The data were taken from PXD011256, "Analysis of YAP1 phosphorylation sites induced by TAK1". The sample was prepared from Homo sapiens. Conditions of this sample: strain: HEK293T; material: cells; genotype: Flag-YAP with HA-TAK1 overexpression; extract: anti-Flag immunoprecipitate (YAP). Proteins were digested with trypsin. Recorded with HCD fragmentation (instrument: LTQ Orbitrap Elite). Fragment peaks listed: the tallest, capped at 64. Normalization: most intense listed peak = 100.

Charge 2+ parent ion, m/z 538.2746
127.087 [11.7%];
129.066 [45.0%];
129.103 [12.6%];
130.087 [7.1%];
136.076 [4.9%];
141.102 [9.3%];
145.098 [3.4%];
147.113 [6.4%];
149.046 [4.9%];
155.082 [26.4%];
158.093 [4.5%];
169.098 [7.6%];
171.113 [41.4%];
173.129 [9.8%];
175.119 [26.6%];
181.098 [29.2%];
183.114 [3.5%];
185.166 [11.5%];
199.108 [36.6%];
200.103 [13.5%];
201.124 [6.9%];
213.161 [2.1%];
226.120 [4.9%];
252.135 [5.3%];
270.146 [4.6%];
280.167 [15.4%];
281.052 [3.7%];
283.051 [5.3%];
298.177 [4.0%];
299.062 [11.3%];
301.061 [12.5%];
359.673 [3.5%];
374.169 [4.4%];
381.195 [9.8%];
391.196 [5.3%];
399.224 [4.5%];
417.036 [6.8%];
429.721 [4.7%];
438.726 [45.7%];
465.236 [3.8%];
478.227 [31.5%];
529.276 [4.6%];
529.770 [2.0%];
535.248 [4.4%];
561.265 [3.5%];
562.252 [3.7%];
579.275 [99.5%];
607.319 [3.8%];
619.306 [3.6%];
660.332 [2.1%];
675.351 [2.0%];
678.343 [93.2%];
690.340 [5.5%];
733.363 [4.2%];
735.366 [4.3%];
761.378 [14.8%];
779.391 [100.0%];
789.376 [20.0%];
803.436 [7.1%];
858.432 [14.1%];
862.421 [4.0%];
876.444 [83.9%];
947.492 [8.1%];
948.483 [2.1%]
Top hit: GAAPTVTSSER
Chance of being right: 99%
Also possible: nothing close
Modifications: none; Chemical formula: C43H74N14O18; Calculated monoisotopic mass: 1074.5306 Da; Mass error: +3.8 ppm; Intensity explained: 79%; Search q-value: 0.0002; Protein match: Methyl-CpG-binding domain protein 4 (MBD4, O95243); Position in protein: 15-25; Neutral mass: 1074.535 Da
Peak identities: y7+ = 779.391, y5+ = 579.275, y6+ = 678.343, y8+ = 876.444, y8++ = 438.726, b2+ = 129.066, int. PT-CO = 171.113, int. PT = 199.108, y4+ = 478.227, int. PT-H2O = 181.098, y1+ = 175.119, int. PTV-H2O = 280.167, y7-H2O+ = 761.378, y8-H2O+ = 858.432, b3+ = 200.103, y7-H2O++ = 381.195, int. TV-CO = 173.129, int. AP-CO = 141.102, int. AP = 169.098, int. TV = 201.124, y3+ = 391.196, int. APT-H2O = 252.135, y8-H2O++ = 429.721, int. APT = 270.146, y1-NH3+ = 158.093, int. PTVT = 399.224, y3-NH3+ = 374.169, int. PTV = 298.177, y9-H2O++ = 465.236, y5-NH3+ = 562.252, y5-H2O+ = 561.265, int. TV-H2O = 183.114, y6-H2O+ = 660.332